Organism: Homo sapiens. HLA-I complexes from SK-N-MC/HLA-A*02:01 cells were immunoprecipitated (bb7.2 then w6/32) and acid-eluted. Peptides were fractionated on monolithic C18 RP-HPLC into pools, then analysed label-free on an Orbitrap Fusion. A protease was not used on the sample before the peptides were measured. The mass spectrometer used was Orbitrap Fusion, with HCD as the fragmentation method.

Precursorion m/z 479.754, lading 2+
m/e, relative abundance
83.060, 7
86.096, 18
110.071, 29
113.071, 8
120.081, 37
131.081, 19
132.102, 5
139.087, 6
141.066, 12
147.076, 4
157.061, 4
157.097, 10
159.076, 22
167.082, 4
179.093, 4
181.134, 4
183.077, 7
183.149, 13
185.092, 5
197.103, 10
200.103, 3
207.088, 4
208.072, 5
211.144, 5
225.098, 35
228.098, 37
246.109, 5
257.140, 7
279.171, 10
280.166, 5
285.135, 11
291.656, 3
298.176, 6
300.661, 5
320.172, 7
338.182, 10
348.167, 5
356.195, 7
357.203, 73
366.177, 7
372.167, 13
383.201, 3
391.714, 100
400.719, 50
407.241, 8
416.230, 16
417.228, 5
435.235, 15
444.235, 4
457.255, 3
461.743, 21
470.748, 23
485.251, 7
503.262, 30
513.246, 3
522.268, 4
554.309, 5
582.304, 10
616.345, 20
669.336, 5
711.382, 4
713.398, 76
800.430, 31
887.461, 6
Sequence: ASSPISHFL
Assignment confidence: 99%
Modified residues: none
Calculated monoisotopic mass: 957.4920 Da
Explained intensity: 85%
Backbone bonds with an ion: 8 of 8
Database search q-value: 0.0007
Source protein: Fanconi anemia group I protein (FANCI, Q9NVI1)
Residues: 452-460
Neutral mass: 957.493 Da
Order taken from the database: none
Ions assigned:
| m/z | ion |
|---|---|
| 86.096 | imm L/I |
| 110.071 | imm H |
| 120.081 | imm F |
| 131.081 | a2 |
| 132.102 | y1 |
| 141.066 | b2-H2O |
| 157.097 | int(SP-CO) |
| 159.076 | b2 |
| 167.082 | int(SP-H2O) |
| 183.149 | int(PI-CO) |
| 185.092 | int(SP) |
| 197.103 | int(SH-CO) |
| 207.088 | int(SH-H2O) |
| 211.144 | int(PI) |
| 225.098 | int(SH) |
| 228.098 | b3-H2O |
| 246.109 | b3 |
| 257.140 | int(HF-CO) |
| 279.171 | y2 |
| 280.166 | int(SPI-H2O) |
| 285.135 | int(HF) |
| 298.176 | int(SPI) |
| 320.172 | int(ISH-H2O) |
| 338.182 | int(ISH) |
| 357.203 | y6++ |
| 372.167 | int(SHF) |
| 391.714 | y7-H2O++ |
| 400.719 | y7++ |
| 416.230 | y3 |
| 435.235 | int(PISH) |
| 444.235 | y8++ |
| 470.748 | p-H2O++ |
| 485.251 | y4-H2O |
| 503.262 | y4 |
| 582.304 | int(PISHF) |
| 616.345 | y5 |
| 713.398 | y6 |
| 800.430 | y7 |
| 887.461 | y8 |